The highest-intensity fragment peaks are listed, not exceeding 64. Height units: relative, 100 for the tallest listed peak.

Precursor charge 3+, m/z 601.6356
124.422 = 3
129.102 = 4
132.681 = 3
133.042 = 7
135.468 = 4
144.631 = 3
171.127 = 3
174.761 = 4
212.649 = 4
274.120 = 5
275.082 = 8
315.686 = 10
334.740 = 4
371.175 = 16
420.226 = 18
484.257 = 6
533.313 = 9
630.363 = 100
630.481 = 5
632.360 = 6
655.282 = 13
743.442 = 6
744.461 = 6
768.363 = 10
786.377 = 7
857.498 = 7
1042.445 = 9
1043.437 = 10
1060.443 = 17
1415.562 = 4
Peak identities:
ion	m/z
y3 +C(+57.02)LK	420.226
y4 +I	533.313
y5 +P	630.363
y5²⁺	315.686
y6 +I	743.442
y7 +N	857.498
b7	786.377
b9 +C(+57.02)N	1060.443
y1-H2O	129.102
b6-H2O	655.282
b7-H2O	768.363
b9-H2O	1042.445
b9-NH3	1043.437
internal-LC(+57.02)	274.120
internal-C(+57.02)N	275.082
internal-PIC(+57.02)	371.175
internal-IPIC(+57.02)	484.257
imm(C(cam))	133.042
Best match: EGWKGDLC(+57.02)NIPIC(+57.02)LK (fairly confident, 90%)
Modified residues: carbamidomethylation on C8 and carbamidomethylation on C13 | Elemental formula: C79H127N21O23S2 | Theoretical neutral mass: 1801.8855 Da | Matched intensity: 84% | Source protein: EGF-like domain-containing protein (A0A0K2V101) | Residues: 188-202 | Measured neutral mass: 1801.885 Da

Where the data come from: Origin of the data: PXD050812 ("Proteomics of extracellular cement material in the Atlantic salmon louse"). The sample analysed here came from Lepeophtheirus salmonis. Experimental condition: material: cement (egg string material); time: adult female; extract: SDS-PAGE gel band at 100 kDa. Peptides were produced with trypsin as the protease. Recorded with HCD fragmentation (instrument: Orbitrap Eclipse).